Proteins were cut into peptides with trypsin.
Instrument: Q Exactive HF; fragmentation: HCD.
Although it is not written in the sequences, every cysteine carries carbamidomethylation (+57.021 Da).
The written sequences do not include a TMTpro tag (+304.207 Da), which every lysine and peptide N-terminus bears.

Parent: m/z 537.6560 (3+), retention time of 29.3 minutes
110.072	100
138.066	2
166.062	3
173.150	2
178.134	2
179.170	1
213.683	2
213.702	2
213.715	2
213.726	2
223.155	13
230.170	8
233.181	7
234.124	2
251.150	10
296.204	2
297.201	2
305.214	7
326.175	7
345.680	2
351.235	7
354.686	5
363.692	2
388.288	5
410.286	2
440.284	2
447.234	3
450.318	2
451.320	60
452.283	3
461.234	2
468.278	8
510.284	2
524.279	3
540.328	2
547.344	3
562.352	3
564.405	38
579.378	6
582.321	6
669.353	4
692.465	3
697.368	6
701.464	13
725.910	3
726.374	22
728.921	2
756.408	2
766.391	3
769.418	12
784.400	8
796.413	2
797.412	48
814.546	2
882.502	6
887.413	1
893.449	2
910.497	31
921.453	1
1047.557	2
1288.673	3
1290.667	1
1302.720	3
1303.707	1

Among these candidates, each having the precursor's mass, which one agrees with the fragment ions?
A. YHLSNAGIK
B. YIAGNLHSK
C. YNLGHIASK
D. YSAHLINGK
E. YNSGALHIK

Best fit: E

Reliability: 99%
Fragment matches: {"110.072": "Imm-H", "451.320": "y1", "797.412": "b5", "564.405": "y2", "910.497": "b6", "726.374": "b4", "701.464": "y3", "223.155": "int(LH-28)", "769.418": "a5", "251.150": "int(LH)", "468.278": "b1", "351.235": "y3^2", "305.214": "tag ion", "582.321": "b2", "882.502": "a6", "669.353": "b3", "524.279": "b7^2", "440.284": "a1", "1047.557": "b7", "814.546": "y4"}